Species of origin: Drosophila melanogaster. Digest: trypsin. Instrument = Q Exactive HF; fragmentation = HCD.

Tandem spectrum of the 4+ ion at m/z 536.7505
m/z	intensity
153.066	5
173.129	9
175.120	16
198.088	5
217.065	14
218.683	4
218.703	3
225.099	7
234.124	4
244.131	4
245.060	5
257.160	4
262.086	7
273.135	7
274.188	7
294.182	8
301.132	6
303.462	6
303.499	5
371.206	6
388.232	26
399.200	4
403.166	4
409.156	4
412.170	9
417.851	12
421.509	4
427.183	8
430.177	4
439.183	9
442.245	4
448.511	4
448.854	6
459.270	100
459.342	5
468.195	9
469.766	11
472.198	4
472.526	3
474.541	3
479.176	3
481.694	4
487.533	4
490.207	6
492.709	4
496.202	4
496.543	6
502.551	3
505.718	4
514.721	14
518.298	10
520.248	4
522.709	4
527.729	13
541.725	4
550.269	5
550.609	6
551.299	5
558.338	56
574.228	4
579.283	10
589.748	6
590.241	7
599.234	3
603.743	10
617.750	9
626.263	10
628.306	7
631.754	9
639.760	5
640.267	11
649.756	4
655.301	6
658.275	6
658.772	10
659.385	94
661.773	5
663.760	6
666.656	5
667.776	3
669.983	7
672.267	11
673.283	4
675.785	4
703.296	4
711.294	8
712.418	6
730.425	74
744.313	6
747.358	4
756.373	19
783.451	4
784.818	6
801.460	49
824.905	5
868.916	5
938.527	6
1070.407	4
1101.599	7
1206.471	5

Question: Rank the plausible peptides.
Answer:
* M(ox)NFSHGSHEYHAATVANVR - 0.99

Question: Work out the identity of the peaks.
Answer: 175.120 -> y1, 198.088 -> b2-CH4SO, 225.099 -> int SH, 244.131 -> int AAT, 245.060 -> b2-NH3, 257.160 -> y2-NH3, 262.086 -> b2, 273.135 -> int YH-CO, 274.188 -> y2, 301.132 -> int YH, 371.206 -> y3-NH3, 388.232 -> y3, 409.156 -> b3, 430.177 -> int HEY, 442.245 -> y4-NH3, 448.511 -> b11^3, 459.270 -> y4, 469.766 -> y9^2, 472.198 -> b12^3, 550.269 -> y15^3, 550.609 -> y15^3 M+1, 551.299 -> y10^2, 558.338 -> y5, 579.283 -> y16^3, 603.743 -> b10^2, 628.306 -> y17^3, 659.385 -> y6, 663.760 -> b11-NH3^2, 672.267 -> b11^2, 712.418 -> y7-H2O, 730.425 -> y7, 756.373 -> y14^2, 783.451 -> y8-H2O, 784.818 -> b14-H2O^2, 801.460 -> y8, 824.905 -> y15^2, 938.527 -> y9, 1206.471 -> b10

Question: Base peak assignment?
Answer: The peak at m/z 459.270 is the ion y4, which here means the last 4 residues (ANVR), charge 1+.

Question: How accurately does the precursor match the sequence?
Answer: Compared with the calculated m/z (536.7486), the error amounts to +3.5 ppm.